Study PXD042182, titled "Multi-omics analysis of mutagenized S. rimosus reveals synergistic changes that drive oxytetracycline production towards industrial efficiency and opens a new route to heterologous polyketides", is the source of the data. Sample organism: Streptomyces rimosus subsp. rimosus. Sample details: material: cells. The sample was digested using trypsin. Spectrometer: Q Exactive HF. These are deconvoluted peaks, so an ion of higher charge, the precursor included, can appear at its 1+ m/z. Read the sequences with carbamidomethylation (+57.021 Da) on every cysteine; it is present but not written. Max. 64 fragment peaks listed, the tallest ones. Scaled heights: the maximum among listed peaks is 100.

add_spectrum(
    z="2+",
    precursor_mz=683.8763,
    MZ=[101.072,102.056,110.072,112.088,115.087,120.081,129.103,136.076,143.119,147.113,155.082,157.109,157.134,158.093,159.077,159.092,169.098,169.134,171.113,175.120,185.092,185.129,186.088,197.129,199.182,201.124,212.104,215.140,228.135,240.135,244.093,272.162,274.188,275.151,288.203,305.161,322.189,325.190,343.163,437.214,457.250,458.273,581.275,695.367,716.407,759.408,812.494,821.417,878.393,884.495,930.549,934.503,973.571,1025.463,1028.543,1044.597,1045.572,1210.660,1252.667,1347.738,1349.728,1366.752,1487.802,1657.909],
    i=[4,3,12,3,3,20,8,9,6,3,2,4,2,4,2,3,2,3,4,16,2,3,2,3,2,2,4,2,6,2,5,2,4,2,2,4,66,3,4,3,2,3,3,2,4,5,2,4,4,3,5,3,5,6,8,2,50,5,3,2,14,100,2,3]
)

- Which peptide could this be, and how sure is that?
  RYLLALAEDFR, probability 99%

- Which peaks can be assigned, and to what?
  m/z 175.120: y1
m/z 322.189: y2
m/z 437.214: y3
m/z 821.417: y7
m/z 934.503: y8
m/z 1210.660: y10
m/z 930.549: b8
m/z 1045.572: b9
m/z 157.109: y1-H2O
m/z 158.093: y1-NH3
m/z 305.161: y2-NH3
m/z 1028.543: b9-NH3
m/z 1366.752: prec
m/z 157.134: internal LA-CO
m/z 185.129: internal LA
m/z 102.056: immonium E
m/z 112.088: immonium R-NH3
m/z 120.081: immonium F
m/z 136.076: immonium Y

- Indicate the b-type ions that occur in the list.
  b8 and b9.

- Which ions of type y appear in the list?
  y1, y2, y3, y7, y8 and y10.